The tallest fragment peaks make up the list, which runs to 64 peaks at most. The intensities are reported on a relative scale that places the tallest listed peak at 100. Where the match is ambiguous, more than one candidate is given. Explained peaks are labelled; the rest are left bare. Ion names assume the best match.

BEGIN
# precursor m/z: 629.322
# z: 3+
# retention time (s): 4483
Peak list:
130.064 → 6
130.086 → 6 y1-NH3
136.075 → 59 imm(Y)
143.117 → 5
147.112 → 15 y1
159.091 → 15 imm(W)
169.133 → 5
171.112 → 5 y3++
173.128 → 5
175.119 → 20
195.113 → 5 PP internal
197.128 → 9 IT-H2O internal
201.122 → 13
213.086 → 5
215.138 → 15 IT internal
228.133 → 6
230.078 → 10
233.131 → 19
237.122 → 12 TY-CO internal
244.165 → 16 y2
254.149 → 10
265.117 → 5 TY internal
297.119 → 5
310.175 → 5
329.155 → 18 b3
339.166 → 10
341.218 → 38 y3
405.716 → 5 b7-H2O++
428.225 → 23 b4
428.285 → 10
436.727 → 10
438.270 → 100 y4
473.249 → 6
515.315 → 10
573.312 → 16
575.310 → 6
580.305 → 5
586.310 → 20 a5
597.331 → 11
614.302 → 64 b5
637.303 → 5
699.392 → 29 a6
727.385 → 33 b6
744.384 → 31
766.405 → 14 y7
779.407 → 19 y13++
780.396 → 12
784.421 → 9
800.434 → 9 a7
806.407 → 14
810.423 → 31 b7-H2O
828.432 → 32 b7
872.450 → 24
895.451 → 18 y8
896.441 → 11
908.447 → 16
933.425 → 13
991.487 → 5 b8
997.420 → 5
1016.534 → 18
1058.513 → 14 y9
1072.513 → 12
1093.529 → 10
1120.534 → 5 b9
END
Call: RGDVWITYEEAQPPPK (very strong)
Formula: C86H128N22O26
Calculated mass: 1884.9370 Da
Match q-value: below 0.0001
Order not shown by the fragments: R1-D3, E10-Q12

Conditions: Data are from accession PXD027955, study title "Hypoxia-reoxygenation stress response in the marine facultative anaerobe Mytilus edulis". The sample was sourced from Mytilus edulis. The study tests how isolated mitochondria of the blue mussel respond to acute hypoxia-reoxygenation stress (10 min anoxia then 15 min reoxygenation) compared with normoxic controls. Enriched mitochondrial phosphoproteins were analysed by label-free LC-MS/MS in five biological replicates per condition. Recorded for this sample: material: digestive gland mitochondria; extract: phosphoprotein enrichment; treatment: normoxic control. For digestion, trypsin was used. Instrument of acquisition: Q Exactive.